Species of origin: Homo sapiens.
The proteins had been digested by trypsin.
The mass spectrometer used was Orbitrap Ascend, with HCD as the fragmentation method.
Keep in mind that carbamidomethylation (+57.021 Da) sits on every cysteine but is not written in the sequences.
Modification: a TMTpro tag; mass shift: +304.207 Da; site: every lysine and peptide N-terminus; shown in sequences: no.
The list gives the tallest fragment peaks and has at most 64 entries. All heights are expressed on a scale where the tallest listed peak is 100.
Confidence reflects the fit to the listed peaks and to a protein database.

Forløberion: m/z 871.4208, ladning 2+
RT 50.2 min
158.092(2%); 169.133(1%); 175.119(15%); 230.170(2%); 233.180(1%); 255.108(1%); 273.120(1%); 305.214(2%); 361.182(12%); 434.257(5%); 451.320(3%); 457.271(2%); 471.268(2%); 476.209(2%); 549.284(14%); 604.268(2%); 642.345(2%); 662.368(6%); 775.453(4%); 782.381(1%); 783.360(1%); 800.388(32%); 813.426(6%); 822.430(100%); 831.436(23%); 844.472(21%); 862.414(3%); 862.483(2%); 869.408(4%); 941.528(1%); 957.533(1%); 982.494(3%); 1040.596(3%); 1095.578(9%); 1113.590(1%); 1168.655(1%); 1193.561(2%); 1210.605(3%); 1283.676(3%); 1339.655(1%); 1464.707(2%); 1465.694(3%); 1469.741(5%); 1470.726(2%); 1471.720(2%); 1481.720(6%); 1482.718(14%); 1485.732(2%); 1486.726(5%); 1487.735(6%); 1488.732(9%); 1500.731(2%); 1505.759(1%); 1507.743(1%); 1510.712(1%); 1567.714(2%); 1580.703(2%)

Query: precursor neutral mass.
In daltons, 1740.827, from (m/z − 1.00728) × 2.

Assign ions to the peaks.
175.119 = y1 +R, 361.182 = y3 +AD, 476.209 = y4 +D, 604.268 = y5 +Q, 800.388 = y7 +PV, 1193.561 = y10 +LLS(+79.97), 434.257 = b1 +E, 549.284 = b2 +D, 662.368 = b3 +L, 775.453 = b4 +L, 1567.714 = b11, 158.092 = y1-NH3, 273.120 = y2-NH3, 782.381 = y7-H2O, 783.360 = y7-NH3, 869.408 = y8-H3PO4, 982.494 = y9-H3PO4, 1095.578 = y10-H3PO4, 1210.605 = y11-H3PO4, 844.472 = b5-H3PO4, 941.528 = b6-H3PO4, 1040.596 = b7-H3PO4, 1168.655 = b8-H3PO4, 1283.676 = b9-H3PO4, 1469.741 = b11-H3PO4, 822.430 = precursor-H3PO4²⁺, 862.414 = precursor-H2O²⁺, 305.214 = cleaved tag

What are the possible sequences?
1) EDLLS(+79.97)PVQDADR	99%

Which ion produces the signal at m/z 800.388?
The signal at m/z 800.388 corresponds to y7, namely the last 7 residues (PVQDADR), charge 1+.

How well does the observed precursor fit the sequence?
Error in ppm: +0.8 (calculated m/z 871.4201).

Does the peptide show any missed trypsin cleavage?
The peptide contains none.